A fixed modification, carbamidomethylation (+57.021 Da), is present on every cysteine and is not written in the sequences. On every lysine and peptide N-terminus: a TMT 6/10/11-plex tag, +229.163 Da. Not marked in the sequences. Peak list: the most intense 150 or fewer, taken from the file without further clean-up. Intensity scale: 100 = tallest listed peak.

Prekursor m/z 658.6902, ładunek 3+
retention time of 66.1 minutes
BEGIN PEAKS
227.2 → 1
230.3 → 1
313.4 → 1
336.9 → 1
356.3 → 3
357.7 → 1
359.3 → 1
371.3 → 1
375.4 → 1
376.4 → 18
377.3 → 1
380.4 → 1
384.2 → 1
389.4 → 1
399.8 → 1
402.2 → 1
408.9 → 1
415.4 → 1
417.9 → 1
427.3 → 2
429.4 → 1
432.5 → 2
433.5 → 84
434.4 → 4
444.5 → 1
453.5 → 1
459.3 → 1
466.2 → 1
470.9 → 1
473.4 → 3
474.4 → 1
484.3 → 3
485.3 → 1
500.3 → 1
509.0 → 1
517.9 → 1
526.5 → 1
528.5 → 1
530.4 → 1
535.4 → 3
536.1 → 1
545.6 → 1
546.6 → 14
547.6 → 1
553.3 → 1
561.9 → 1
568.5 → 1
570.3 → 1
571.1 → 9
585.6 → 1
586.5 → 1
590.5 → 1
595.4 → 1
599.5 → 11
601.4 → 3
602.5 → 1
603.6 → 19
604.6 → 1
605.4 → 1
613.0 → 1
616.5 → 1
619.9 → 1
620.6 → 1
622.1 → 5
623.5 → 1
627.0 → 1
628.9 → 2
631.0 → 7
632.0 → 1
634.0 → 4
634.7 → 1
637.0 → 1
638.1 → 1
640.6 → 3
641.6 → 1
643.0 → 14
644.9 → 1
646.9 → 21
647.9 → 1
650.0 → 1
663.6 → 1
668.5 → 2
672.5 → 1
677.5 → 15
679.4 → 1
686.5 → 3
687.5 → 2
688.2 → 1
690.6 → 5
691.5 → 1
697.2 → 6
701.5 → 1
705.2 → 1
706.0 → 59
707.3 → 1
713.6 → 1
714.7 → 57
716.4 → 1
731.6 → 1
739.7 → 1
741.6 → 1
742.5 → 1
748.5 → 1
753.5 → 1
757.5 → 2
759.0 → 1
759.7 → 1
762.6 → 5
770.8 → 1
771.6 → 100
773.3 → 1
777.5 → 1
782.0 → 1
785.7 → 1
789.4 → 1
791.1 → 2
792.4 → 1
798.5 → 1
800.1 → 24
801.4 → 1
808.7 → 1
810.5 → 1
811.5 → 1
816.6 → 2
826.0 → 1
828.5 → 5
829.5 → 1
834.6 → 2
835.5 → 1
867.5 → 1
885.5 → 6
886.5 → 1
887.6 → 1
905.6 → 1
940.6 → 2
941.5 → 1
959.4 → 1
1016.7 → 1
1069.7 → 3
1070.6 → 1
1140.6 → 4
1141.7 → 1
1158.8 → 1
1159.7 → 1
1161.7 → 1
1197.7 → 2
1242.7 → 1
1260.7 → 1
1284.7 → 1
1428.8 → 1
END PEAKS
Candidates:
* ENQIPEEAGSSGLGK (0.99)
Mods: only the fixed ones; Formula: C78[13C]8H142N20[15N]2O30; Monoisotopic mass: 1973.0471 Da; Intensity explained: 80%; Protein: PCNA-associated factor (PCLAF, Q15004); Measured neutral mass: 1973.049 Da
Fragment ions: y1 = 376.4; y1 isotope = 377.3; y2 = 433.5; y2 isotope = 434.4; b2 = 473.4; b2 isotope = 474.4; b7 2+ = 535.4; y3 = 546.6; y3 isotope = 547.6; b8 2+ = 571.1; b9 2+ = 599.5; b3 = 601.4; b3 isotope = 602.5; y4 = 603.6; y4 isotope = 604.6; y11-H2O 2+ = 622.1; y11 2+ = 631.0; b10-H2O 2+ = 634.0; b10 2+ = 643.0; b11-H2O 2+ = 677.5; y5 = 690.6; y5 isotope = 691.5; b12-H2O 2+ = 706.0; b12 2+ = 714.7; b13-H2O 2+ = 762.6; b13 2+ = 771.6; b14-H2O 2+ = 791.1; b14 2+ = 800.1; y7 = 834.6; y7 isotope = 835.5; b6 = 940.6; b6 isotope = 941.5; b7 = 1069.7; b7 isotope = 1070.6; b8 = 1140.6; b8 isotope = 1141.7

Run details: The analysed material came from Homo sapiens. The sample: run type: fraction series; strain: Jurkat; material: cells; health: T-cell acute lymphoblastic leukemia cell line; time: 4 hours; tmt channels: vehicle (DMSO) x3, ALV1 1 µM, ALV2 1 µM; fraction: 20. enzyme=trypsin. Which instrument and fragmentation? Orbitrap Fusion Lumos and CID. The fragment scans are low resolution (about ±0.5 m/z).